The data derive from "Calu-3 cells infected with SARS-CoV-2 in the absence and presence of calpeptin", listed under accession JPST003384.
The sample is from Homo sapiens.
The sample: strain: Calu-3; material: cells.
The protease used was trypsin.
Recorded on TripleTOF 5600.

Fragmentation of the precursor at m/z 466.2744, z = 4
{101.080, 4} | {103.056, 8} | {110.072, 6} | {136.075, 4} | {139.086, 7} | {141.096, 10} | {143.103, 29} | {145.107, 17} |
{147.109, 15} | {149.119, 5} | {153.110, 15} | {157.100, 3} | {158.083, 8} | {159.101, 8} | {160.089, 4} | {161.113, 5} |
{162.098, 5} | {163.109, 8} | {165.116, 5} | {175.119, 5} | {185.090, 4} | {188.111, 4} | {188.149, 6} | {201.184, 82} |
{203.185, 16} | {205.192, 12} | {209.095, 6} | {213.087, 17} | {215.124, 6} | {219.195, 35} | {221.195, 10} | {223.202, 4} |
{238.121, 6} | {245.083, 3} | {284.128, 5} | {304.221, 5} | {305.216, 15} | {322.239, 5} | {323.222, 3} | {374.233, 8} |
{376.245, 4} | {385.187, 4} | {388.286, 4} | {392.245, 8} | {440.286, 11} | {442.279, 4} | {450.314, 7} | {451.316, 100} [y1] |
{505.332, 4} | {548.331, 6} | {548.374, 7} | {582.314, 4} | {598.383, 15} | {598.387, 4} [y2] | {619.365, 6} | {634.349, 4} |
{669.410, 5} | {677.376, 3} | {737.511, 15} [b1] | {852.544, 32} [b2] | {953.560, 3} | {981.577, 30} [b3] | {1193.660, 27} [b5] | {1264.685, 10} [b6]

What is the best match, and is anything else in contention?
[iTRAQ8plex]-K[iTRAQ8plex]DEPDAFK[iTRAQ8plex] - 0.99

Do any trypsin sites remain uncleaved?
Missed cleavages: 1; C-terminal to K1.

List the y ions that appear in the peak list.
y1 and y2.

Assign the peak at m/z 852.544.
The m/z 852.544 peak is b2, meaning the first 2 residues (KD), charge 1+.